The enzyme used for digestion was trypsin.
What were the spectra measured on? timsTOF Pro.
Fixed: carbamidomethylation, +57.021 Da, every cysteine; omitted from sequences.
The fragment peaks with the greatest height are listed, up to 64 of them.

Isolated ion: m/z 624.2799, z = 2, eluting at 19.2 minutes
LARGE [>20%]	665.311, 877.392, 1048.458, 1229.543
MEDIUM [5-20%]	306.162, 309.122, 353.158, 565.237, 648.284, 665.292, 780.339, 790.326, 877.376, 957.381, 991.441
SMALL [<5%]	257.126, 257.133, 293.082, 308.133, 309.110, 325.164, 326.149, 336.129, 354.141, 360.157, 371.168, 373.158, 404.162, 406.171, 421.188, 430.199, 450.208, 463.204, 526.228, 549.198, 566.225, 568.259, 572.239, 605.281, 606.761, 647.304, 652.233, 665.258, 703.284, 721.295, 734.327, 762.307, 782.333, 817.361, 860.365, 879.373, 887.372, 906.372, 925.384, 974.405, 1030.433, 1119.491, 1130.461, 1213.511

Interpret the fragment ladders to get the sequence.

In neutral form, the 2+ precursor at m/z 624.2799 has a mass of 1246.545 Da.

y ions: C-terminus first, starting mass water plus a proton (19.018):
y2 306.162: +287.144 = possibly M + R, or T + W (order not shown)
y3 421.188: +115.026 = D
y4 568.259: +147.071 = F
y5 665.311: +97.052 = P
y6 780.339: +115.028 = D
y7 877.392: +97.053 = P
y8 991.441: +114.049 = N
y9 1048.458: +57.017 = G
y10 1119.491: +71.033 = A
The last y ion falls 128.06 short of MH+, which corresponds to Q

The b ladder begins at 1.007 (a proton) and is read from the N-terminus:
b ion 257.126: +256.119 = perhaps Q + Q
b ion 371.168: +114.042 = N

These steps get as far as QAGNPDPFD[287.144 Da], leaving the gaps open.

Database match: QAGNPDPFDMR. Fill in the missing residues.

MR accounts for the 287.144 gap (calc. 287.142).
Whole peptide: calculated 1246.540 Da, measured 1246.545.

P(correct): 99%
Annotation: b3 (257.126) | y2 (306.162) | b4-18 (353.158) | b4-17 (354.141) | internal DPF (360.157) | b4 (371.168) | y3-17 (404.162) | y3 (421.188) | y7-18^2 (430.199) | b5-18 (450.208) | b6-18 (565.237) | b6-17 (566.225) | y4 (568.259) | internal PDPFD (572.239) | y5-18 (647.304) | y5-17 (648.284) | y5 (665.311) | internal PDPFDM (703.284) | y6 (780.339) | y7-17 (860.365) | y7 (877.392) | y8-17 (974.405) | y8 (991.441) | y9 (1048.458) | y10 (1119.491)